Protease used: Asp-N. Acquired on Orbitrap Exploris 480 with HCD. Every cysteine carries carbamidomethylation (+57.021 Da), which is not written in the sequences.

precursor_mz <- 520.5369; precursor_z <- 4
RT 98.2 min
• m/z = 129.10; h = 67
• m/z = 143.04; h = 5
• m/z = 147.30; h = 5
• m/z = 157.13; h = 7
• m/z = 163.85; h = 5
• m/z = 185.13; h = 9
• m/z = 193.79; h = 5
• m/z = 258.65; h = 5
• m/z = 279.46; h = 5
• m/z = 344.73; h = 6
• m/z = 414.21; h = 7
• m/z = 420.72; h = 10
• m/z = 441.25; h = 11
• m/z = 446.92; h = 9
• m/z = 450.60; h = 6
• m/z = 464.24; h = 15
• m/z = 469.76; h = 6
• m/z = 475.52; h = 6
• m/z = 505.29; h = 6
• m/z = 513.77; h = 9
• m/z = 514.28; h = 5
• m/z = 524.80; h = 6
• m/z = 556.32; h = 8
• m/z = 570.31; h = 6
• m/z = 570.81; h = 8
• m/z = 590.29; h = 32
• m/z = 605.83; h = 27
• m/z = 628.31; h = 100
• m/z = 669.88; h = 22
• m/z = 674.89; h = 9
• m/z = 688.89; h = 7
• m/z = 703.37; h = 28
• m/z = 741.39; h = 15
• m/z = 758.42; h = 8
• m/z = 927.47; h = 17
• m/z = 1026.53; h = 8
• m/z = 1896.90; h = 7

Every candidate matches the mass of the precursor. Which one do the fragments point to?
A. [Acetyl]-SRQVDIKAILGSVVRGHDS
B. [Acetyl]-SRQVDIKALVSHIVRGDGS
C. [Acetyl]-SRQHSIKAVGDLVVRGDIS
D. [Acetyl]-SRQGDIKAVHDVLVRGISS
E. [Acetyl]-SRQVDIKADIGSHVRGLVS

Candidate B.

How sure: 99%
Peaks accounted for:
157.13 → int(AL-CO)
185.13 → int(AL)
414.21 → b(3)
420.72 → y(8)++
446.92 → y(13)+++
464.24 → y(9)++
513.77 → y(10)++
570.31 → y(11)++
570.81 → y(11)++ iso1
590.29 → y(6)
605.83 → y(12)++
628.31 → b(5)
669.88 → y(13)++
688.89 → b(12)++
703.37 → y(7)
741.39 → b(6)
927.47 → y(9)
1026.53 → y(10)